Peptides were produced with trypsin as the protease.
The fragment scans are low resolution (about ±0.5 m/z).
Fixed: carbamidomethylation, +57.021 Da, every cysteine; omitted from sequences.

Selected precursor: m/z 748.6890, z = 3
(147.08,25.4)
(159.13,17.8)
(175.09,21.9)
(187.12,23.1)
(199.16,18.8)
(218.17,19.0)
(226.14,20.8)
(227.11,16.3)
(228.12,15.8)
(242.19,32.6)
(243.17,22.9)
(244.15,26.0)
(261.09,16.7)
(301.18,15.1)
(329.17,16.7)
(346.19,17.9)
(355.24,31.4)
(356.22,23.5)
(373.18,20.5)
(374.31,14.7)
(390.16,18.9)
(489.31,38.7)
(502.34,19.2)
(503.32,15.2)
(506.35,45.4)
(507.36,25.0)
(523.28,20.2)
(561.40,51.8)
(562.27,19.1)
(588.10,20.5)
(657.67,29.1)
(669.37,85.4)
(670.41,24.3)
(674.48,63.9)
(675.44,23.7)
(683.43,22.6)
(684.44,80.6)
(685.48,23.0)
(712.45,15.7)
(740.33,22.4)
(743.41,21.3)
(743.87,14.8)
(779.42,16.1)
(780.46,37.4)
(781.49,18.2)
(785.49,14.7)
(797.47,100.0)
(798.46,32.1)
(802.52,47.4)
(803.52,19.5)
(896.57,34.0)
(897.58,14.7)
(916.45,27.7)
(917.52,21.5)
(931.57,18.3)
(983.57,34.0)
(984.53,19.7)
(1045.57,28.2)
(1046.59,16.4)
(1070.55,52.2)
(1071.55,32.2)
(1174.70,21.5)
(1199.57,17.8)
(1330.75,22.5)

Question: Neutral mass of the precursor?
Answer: 2243.045 Da; that is (m/z − 1.00728) times 3.

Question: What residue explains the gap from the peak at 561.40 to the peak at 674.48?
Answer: That is a gap of 113.08, so it matches leucine or isoleucine (L/I) (residue mass 113.08).

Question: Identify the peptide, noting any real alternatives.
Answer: KGDFLLQNEESSVQYCQAK
Match confidence: 99%

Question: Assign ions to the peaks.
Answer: [(147.08, "y1"), (218.17, "y2"), (301.18, "b3"), (346.19, "y3"), (489.31, "y4-NH3"), (506.35, "y4"), (523.28, "b9^2+"), (561.40, "b5"), (562.27, "b5 13C"), (588.10, "b10^2+"), (669.37, "y5"), (670.41, "y5 13C"), (674.48, "b6"), (675.44, "b6 13C"), (779.42, "y6-H2O or b14-H2O^2+"), (785.49, "b7-NH3"), (797.47, "y6"), (798.46, "y6 13C"), (802.52, "b7"), (803.52, "b7 13C"), (896.57, "y7"), (897.58, "y7 13C"), (916.45, "b8"), (983.57, "y8"), (984.53, "y8 13C"), (1045.57, "b9"), (1046.59, "b9 13C"), (1070.55, "y9"), (1071.55, "y9 13C"), (1174.70, "b10"), (1199.57, "y10"), (1330.75, "b12-H2O")]

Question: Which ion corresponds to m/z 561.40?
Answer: The ion b5 accounts for m/z 561.40: the first 5 residues (KGDFL), charge 1+.

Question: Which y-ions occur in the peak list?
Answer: y1, y2, y3, y4, y5, y6, y7, y8, y9 and y10.

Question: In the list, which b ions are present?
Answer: b3, b5, b6, b7, b8, b9 and b10.